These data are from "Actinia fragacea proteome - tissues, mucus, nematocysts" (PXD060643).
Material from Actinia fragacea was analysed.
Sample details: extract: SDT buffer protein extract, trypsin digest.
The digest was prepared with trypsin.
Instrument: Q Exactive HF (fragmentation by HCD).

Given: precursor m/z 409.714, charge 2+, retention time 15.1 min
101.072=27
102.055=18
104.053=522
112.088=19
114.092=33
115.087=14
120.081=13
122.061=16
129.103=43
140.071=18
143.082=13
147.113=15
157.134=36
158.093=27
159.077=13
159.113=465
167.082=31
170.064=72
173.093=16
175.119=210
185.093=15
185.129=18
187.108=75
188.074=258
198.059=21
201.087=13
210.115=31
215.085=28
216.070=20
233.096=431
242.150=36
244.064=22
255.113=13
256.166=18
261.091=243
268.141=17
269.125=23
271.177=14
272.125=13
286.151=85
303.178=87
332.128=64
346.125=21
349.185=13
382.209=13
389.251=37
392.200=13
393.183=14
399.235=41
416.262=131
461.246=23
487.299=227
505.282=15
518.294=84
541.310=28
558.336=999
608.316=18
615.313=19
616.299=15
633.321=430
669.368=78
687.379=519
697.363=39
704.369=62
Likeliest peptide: MEAALQR, 99%
Modifications: none; Elemental formula: C33H59N11O11S; Neutral mass: 817.413 Da
Fragment assignments:
m/z 101.072: Q immonium
m/z 102.055: E immonium
m/z 104.053: M immonium
m/z 112.088: R-NH3 immonium
m/z 115.087: internal-AA-CO
m/z 143.082: internal-AA
m/z 157.134: internal-AL-CO
m/z 158.093: y1-NH3
m/z 173.093: internal-EA-CO
m/z 175.119: y1
m/z 185.129: internal-AL
m/z 201.087: internal-EA
m/z 233.096: a2
m/z 242.150: internal-LQ
m/z 256.166: internal-AAL
m/z 261.091: b2
m/z 272.125: internal-EAA
m/z 286.151: y2-NH3
m/z 303.178: y2
m/z 332.128: b3
m/z 399.235: y3-NH3
m/z 416.262: y3
m/z 487.299: y4
m/z 541.310: y5-NH3
m/z 558.336: y5
m/z 669.368: y6-H2O
m/z 687.379: y6